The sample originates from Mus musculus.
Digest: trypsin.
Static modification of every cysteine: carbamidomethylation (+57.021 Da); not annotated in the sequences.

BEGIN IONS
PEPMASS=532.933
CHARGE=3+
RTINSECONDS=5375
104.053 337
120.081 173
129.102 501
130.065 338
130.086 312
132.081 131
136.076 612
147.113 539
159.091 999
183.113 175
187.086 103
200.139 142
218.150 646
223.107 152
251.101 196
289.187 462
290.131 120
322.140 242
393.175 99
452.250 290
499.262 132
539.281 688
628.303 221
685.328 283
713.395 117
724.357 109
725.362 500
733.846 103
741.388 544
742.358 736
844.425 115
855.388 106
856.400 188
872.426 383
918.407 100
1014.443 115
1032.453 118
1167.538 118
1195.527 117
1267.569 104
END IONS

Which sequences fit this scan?
LNDRIEMWSYAAK
Reliability: secure, 99%

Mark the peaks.
mz,ion
104.053,M immonium
129.102,y1-H2O+
130.086,y1-NH3+
136.076,Y immonium
147.113,y1+
159.091,W immonium
200.139,a2+
218.150,y2+
223.107,int. SY-CO
251.101,int. SY
289.187,y3+
322.140,int. SYA
393.175,int. SYAA
452.250,y4+
499.262,b4+
539.281,y5+
685.328,y11++
713.395,a6+
724.357,b6-NH3+
725.362,y6+
733.846,y12-NH3++
741.388,b6+
742.358,y12++
856.400,y7+
872.426,b7+

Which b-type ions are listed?
b4, b6 and b7.